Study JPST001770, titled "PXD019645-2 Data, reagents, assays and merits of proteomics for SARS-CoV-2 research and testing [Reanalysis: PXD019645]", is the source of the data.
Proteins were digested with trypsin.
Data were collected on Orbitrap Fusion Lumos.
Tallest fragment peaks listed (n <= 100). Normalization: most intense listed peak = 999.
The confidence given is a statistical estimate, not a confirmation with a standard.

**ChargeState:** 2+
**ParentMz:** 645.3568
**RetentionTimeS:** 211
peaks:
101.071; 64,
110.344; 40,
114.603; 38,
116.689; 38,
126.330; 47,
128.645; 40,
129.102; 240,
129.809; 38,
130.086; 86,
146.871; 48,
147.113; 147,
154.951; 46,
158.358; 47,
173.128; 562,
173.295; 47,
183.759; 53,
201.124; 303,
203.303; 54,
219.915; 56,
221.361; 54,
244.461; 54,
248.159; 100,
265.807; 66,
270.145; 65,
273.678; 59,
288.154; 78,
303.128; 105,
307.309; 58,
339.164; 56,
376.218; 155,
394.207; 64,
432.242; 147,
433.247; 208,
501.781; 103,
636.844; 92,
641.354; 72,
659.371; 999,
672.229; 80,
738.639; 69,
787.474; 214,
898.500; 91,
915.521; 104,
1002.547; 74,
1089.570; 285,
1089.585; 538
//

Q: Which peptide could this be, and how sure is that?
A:
- SLSSQKPSVGATK - 0.99

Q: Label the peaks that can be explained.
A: y7 = 659.371, a2 = 173.128, y11 = 1089.585, b2 = 201.124, y1-H2O = 129.102, y8 = 787.474, y4 = 376.218, y1 = 147.113, int(SSQ) = 303.128, y9 = 915.521, y10^2+ = 501.781, y2 = 248.159, parent-NH3^2+ = 636.844, y9-NH3 = 898.500, y1-NH3 = 130.086, b3 = 288.154, y10 = 1002.547, y7-H2O = 641.354, b3-H2O = 270.145, imm. Q = 101.071

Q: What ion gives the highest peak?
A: The signal at m/z 659.371 is annotated y7: the last 7 residues (PSVGATK), charge 1+.

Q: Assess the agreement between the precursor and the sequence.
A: Against the calculated m/z of 645.3566, the error is +0.3 ppm.

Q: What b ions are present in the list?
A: b2 and b3.